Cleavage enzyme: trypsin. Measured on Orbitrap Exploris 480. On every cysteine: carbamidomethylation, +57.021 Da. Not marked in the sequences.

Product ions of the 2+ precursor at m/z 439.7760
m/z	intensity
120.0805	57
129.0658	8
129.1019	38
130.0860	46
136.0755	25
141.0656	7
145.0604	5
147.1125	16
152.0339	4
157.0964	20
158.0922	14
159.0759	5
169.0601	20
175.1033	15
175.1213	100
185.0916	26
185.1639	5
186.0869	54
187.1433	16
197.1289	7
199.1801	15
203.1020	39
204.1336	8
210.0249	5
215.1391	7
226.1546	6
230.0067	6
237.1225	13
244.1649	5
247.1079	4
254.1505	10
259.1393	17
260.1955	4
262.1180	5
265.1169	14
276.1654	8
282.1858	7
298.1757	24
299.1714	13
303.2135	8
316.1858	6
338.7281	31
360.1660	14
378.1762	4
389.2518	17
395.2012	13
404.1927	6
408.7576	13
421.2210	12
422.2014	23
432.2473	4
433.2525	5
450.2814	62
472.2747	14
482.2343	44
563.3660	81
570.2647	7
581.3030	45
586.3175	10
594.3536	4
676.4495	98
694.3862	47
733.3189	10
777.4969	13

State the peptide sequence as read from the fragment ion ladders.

Converting the precursor at m/z 439.7760 (2+) to neutral mass gives 877.537 Da.

y ladder, read from the C-terminal end, beginning with water plus a proton (19.018):
y1 175.1213: +156.1035 = R
y2 303.2135: +128.0922 = K
y3 450.2814: +147.0679 = F
y4 563.3660: +113.0846 = L/I
y5 676.4495: +113.0835 = L/I
y6 777.4969: +101.0474 = T
Interval from the last y ion to the full peptide (MH+): 101.05 = T

For the b series, read from the N-terminus and start from a proton (1.007):
b2 203.1020: +202.0947 = a gap consistent with A + M, or T + T
b3 316.1858: +113.0838 = L/I

The matching peptide is TTLIFKR; 877.539 Da is its calculated mass. The steps do not tell L from I, so the letters chosen there are not shown by the ladders.

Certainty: confident
Explained peaks:
m/z 120.0805: imm(F)
m/z 158.0922: y1-NH3
m/z 175.1213: y1
m/z 185.0916: b2-H2O
m/z 187.1433: int TL-CO
m/z 197.1289: int TL-H2O
m/z 203.1020: b2
m/z 215.1391: int TL
m/z 282.1858: y4 2+
m/z 298.1757: b3-H2O
m/z 303.2135: y2
m/z 316.1858: b3
m/z 338.7281: y5 2+
m/z 389.2518: y6 2+
m/z 433.2525: y3-NH3
m/z 450.2814: y3
m/z 563.3660: y4
m/z 676.4495: y5
m/z 777.4969: y6